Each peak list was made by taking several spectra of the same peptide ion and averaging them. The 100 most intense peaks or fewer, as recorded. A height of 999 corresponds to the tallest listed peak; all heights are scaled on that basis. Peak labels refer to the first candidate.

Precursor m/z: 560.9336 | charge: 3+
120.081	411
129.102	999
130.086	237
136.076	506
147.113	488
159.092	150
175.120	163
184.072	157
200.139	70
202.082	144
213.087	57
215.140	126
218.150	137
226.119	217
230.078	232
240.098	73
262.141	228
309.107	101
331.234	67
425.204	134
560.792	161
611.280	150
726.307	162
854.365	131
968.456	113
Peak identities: y1 (147.11); y2 (262.14); y3 (425.20); y4 (611.28); y5 (726.31); y6 (854.37); b2 (230.08); y1-H2O (129.10); y1-NH3 (130.09); a2 (202.08); immonium Y (136.08); immonium W (159.09)
Top candidate: NDLENKIQDWYDK
Estimated probability: 99%
Calculated monoisotopic mass: 1679.7791 Da; From protein: Keratin, type I cytoskeletal 9 (KRT9, P35527); Order not fixed by the main ion series: N1-D2, L3-I7

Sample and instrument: The biological source of the sample is Homo sapiens. Fragmentation was carried out by HCD.